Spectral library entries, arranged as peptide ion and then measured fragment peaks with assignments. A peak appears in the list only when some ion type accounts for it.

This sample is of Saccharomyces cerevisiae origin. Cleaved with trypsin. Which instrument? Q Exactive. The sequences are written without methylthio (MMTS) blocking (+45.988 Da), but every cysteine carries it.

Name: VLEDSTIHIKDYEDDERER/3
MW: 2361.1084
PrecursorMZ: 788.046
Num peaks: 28
175.118 21 y1
185.165 100 a2
213.159 45 b2
215.139 9 internal-TI
243.133 7 internal-LE
251.151 7 internal-IH
295.156 19 y4(2+)
352.668 14 y5(2+)
358.162 9 internal-LED
460.261 7 y3
556.236 21 y8(2+)
589.304 21 y4
677.798 11 y10(2+)
704.335 14 y5
734.338 17 y11(2+)
755.019 10 y18(3+)
755.358 16 y18(3+)+i
802.868 32 y12(2+)
859.412 12 y13(2+)
909.933 13 y14(2+)
953.451 32 y15(2+)
1002.457 7 y16-NH3(2+)
1010.965 25 y16(2+)
1066.477 16 y17-H2O(2+)
1066.982 27 y17-H2O(2+)+i
1075.482 58 y17(2+)
1111.459 22 y8
1132.028 11 y18(2+)
Match confidence: 0.99

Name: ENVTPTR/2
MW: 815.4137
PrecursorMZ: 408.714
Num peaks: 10
70.066 61 immonium P
72.081 56 immonium V
74.061 100 immonium T
84.045 49 immonium E-H2O
175.118 77 y1
244.092 21 b2
373.218 76 y3
456.255 16 y4-H2O
474.267 51 y4
573.332 20 y5
Match confidence: 0.90

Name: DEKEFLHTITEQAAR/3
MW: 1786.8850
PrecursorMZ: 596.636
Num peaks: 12
175.118 23 y1
217.081 32 a2
445.252 9 y4
500.741 8 b8(2+)
504.762 19 y9-H2O(2+)
574.292 23 y5
675.338 100 y6
699.361 15 y12-H2O(2+)
762.365 22 b6
788.422 54 y7
889.468 70 y8
1026.526 17 y9
Match confidence: 0.99

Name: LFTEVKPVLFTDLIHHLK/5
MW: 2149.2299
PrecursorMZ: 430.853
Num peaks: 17
233.164 100 a2
260.196 20 y2
261.160 42 b2
325.223 25 internal-VKP
330.165 42 internal-TEV
380.744 16 y6(2+)
388.208 24 internal-IHH
397.254 45 y3
438.257 31 y7(2+)
438.308 27 internal-KPVL
488.783 40 y8(2+)
534.313 66 y4
562.315 18 y9(2+)
590.316 18 b5
760.480 25 y6
875.508 20 y7
914.530 22 b8
Match confidence: 0.99

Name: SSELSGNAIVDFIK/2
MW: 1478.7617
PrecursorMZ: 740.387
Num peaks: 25
102.055 36 immonium E
120.081 22 immonium F
129.102 24 y1-H2O
130.086 10 y1-NH3
147.076 19 a2
147.112 27 y1
157.060 42 b2-H2O
175.071 28 b2
199.071 11 internal-SE-H2O
201.123 13 internal-LS
215.139 22 internal-EL-CO
217.081 11 internal-SE
243.133 13 internal-EL
260.197 12 y2
286.103 100 b3-H2O
304.113 58 b3
407.266 21 y3
417.197 9 b4
522.291 33 y4
621.359 45 y5
734.444 24 y6
805.486 18 y7
976.545 47 y9
1063.575 92 y10
1176.661 21 y11
Match confidence: 0.99